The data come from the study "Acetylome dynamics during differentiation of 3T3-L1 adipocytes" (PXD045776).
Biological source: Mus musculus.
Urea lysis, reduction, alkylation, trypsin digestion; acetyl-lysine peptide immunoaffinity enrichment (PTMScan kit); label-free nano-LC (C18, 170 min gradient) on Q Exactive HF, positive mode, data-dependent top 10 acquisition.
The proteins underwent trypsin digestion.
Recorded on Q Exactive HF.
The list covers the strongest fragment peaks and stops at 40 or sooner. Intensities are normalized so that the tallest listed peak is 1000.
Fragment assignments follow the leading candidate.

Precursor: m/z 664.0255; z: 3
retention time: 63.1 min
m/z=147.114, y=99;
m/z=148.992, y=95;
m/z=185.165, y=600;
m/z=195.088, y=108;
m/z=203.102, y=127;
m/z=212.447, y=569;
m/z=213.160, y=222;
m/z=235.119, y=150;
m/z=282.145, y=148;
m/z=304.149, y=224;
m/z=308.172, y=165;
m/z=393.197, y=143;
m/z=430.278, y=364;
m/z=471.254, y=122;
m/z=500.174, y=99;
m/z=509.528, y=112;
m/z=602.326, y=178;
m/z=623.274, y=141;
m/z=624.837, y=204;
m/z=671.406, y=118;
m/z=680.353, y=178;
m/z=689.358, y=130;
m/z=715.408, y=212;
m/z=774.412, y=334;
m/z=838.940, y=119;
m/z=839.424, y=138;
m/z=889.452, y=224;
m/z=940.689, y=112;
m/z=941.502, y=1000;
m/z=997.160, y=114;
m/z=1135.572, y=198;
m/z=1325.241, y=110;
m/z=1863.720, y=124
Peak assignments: 185.165 a2 | 195.088 internal-GH | 213.160 b2 | 235.119 internal-HP | 308.172 internal-LGH | 430.278 y4 | 471.254 y9^2 | 602.326 y6 | 624.837 y12^2 | 680.353 y13-18^2 | 689.358 y13^2 | 715.408 y7 | 774.412 y14^2 | 838.940 y15^2 | 889.452 y16^2 | 941.502 y9 | 1135.572 y11
Suggested sequence: VLTEK(+42.01)ELGHPEIGDAIAR
Estimated confidence: very strong, 99%
PTMs: acetylation on K5; Monoisotopic mass: 1989.0531 Da; Error: +0.8 ppm; Intensity explained: 65%; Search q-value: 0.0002; Source protein: Farnesyl pyrophosphate synthase (Fdps, Q920E5); Location: 27-44; Organism: Mus musculus; Observed mass: 1989.055 Da; Stretches of unproven order: V1-L2, G8-H9, P10-E11, G13-D14, A15-R18